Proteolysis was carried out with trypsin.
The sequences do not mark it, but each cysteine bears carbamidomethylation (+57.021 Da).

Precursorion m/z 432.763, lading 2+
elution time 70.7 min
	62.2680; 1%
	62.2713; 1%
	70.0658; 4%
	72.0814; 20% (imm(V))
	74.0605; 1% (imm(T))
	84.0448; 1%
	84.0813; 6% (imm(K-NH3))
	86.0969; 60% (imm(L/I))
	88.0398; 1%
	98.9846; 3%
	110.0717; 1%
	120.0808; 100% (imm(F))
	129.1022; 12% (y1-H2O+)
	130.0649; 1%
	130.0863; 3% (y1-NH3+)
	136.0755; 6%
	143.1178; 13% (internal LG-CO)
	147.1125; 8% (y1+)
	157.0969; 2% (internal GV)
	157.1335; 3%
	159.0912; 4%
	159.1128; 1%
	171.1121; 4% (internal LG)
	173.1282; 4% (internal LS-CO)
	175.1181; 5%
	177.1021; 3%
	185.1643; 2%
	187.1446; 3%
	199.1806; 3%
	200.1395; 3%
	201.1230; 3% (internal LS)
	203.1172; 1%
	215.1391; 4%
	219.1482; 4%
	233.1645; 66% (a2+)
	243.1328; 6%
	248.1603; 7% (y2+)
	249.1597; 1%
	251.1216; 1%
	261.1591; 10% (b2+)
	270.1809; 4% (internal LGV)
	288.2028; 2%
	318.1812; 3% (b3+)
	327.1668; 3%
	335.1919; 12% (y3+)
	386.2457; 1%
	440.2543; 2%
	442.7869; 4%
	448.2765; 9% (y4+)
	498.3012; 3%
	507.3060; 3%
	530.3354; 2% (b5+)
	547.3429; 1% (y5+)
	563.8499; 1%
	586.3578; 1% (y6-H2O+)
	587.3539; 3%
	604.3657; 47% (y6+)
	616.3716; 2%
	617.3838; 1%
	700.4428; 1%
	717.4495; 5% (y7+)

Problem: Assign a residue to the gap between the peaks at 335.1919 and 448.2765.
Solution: Difference 113.0846, in line with leucine or isoleucine (L/I) (residue mass 113.0841).

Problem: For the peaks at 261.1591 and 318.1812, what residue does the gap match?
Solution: Gap 57.0221: glycine (G), residue mass 57.0215.

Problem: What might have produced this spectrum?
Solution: FLGVLSTK
How sure: high, 99%

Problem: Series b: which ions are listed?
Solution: b2, b3 and b5.

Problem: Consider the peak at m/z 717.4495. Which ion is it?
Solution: At m/z 717.4495 the ion is y7+, which denotes the last 7 residues (LGVLSTK), charge 1+.

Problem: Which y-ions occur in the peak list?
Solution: y1, y2, y3, y4, y5, y6 and y7.